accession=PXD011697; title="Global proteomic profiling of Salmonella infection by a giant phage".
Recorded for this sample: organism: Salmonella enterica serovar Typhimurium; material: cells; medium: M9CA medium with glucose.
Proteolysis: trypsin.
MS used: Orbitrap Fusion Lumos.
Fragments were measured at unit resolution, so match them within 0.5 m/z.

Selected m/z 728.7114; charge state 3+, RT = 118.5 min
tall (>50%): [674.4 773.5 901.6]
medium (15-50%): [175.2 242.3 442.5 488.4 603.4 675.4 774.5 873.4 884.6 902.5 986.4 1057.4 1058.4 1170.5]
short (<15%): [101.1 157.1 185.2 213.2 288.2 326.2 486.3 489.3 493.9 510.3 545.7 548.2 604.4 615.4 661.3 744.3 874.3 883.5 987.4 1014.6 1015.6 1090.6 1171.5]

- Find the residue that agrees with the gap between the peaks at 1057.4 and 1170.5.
  Taking the difference yields 113.1, in agreement with leucine or isoleucine (L/I), residue mass 113.1.

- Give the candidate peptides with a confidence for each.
  #1 IAPDLC(cam)EEELIQVADSLLR (99%)

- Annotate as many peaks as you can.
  {"157.1": "a2 or y1-18", "175.2": "y1", "185.2": "b2", "288.2": "y2", "488.4": "y4", "489.3": "y4 13C", "510.3": "b5", "603.4": "y5", "604.4": "y5 13C", "674.4": "y6", "675.4": "y6 13C", "773.5": "y7", "774.5": "y7 13C", "883.5": "y8-18 or b16-18^2+", "884.6": "y8-17", "901.6": "y8", "902.5": "y8 13C", "1014.6": "y9", "1015.6": "y9 13C", "1057.4": "b9", "1058.4": "b9 13C", "1170.5": "b10", "1171.5": "b10 13C"}

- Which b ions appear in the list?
  b2, b5, b9 and b10.

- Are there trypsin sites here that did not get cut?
  No site was missed.

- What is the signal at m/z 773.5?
  That's y7 at m/z 773.5, in other words the last 7 residues (VADSLLR), charge 1+.

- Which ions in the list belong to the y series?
  y1, y2, y4, y5, y6, y7, y8 and y9.